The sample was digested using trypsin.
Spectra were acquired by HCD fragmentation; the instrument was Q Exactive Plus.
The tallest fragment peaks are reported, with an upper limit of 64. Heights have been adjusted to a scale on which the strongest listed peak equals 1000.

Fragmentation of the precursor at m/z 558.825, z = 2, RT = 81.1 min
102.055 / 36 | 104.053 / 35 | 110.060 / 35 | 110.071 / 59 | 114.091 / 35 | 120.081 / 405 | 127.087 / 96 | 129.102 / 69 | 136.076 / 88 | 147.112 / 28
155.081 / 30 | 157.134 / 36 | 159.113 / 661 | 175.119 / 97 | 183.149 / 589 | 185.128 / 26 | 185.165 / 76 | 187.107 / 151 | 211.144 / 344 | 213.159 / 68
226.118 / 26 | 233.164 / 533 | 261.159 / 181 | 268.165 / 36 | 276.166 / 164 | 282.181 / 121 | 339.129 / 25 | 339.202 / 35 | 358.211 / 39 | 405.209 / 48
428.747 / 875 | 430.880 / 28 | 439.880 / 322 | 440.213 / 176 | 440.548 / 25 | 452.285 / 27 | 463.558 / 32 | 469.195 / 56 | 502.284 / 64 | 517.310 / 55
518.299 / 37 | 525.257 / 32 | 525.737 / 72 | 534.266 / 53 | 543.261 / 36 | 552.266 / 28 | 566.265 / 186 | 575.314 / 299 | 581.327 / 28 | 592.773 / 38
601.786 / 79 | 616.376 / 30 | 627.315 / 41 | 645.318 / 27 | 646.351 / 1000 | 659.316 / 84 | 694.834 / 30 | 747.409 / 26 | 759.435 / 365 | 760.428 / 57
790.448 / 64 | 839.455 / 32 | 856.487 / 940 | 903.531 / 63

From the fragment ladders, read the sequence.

The precursor sits at m/z 558.825 with charge 2+, so the neutral mass is 1115.635 Da.

y series, reading in from the C-terminus, initial value water plus a proton (19.018):
y1 175.119: +156.101 = R
y2 276.166: +101.047 = T
y3 405.209: +129.043 = E
y5 575.314: +170.105 = a gap consistent with A + V, or G + L/I
y6 646.351: +71.037 = A
y7 759.435: +113.084 = L/I
y8 856.487: +97.052 = P
Last y -> MH+ (whole peptide): 260.16 = a gap consistent with F + L/I

From a start of one proton (1.007), the b ions read from the N-terminal end:
b2 261.159: +260.152 = a gap consistent with F + L/I
b3 358.211: +97.052 = P

The steps fix [260.152]PLA[170.105]ETR, where a mass stands for residues that they leave open. Mass does not tell L from I, so L stands for either.

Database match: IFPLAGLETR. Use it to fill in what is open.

260.152: IF, 260.152 by calculation
170.105: GL, 170.106 by calculation
Peptide mass: 1115.634 Da (calculated).

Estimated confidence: 0.99
Assignments: 102.055 (immonium E) | 120.081 (immonium F) | 157.134 (int LA-CO) | 175.119 (y1) | 183.149 (int PL-CO) | 185.128 (int LA) | 211.144 (int PL) | 233.164 (a2) | 261.159 (b2) | 276.166 (y2) | 282.181 (int PLA) | 339.202 (int PLAG) | 358.211 (b3) | 405.209 (y3) | 428.747 (y8++) | 452.285 (int PLAGL) | 502.284 (y9++) | 575.314 (y5) | 581.327 (int PLAGLE) | 646.351 (y6) | 759.435 (y7) | 839.455 (y8-NH3) | 856.487 (y8)